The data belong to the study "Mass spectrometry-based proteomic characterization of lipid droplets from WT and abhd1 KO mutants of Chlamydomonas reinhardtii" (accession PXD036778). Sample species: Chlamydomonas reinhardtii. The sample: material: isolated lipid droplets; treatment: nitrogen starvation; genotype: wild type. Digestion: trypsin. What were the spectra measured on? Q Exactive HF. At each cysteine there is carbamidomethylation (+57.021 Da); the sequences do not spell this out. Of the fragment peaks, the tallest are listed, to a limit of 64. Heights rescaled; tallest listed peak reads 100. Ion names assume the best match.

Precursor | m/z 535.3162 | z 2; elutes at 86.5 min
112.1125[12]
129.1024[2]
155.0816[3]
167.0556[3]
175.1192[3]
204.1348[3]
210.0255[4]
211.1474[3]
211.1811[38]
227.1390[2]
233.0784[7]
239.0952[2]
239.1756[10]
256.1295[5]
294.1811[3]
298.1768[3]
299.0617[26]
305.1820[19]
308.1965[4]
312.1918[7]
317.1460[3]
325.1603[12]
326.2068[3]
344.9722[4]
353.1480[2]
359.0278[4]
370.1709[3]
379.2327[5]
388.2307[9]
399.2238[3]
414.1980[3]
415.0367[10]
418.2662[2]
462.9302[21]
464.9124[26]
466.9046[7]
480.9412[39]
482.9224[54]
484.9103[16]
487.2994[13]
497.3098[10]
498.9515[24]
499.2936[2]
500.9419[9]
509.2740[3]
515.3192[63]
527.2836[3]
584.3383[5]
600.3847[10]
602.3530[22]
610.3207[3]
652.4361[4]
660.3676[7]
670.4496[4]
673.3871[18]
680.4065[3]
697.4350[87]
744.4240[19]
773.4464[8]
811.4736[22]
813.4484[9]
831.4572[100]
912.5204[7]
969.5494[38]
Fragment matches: [(204.1348, "y2"), (305.1820, "y3"), (418.2662, "y4"), (515.3192, "y5"), (602.3530, "y6"), (673.3871, "y7"), (744.4240, "y8"), (831.4572, "y9"), (239.1756, "b2"), (326.2068, "b3"), (129.1024, "y1-H2O"), (497.3098, "y5-H2O"), (584.3383, "y6-H2O"), (813.4484, "y9-H2O"), (308.1965, "b3-H2O"), (379.2327, "b4-H2O"), (211.1811, "a2"), (256.1295, "ASP internal"), (294.1811, "PLT-H2O internal"), (298.1768, "SPL internal"), (312.1918, "PLT internal"), (317.1460, "SAAS internal"), (399.2238, "SPLT internal")]
Shortlist: {"[Delta:H(2)C(2)]-VLSAASPLTGK": 0.90}
Monoisotopic mass: 1068.6179 Da | Precursor mass error: -0.1 ppm | Bond coverage: 8 of 10 | Source protein: Uncharacterized protein (CHLRE_09g405500v5, A0A2K3DF70) | Position in protein: 177-187 | Organism: Chlamydomonas reinhardtii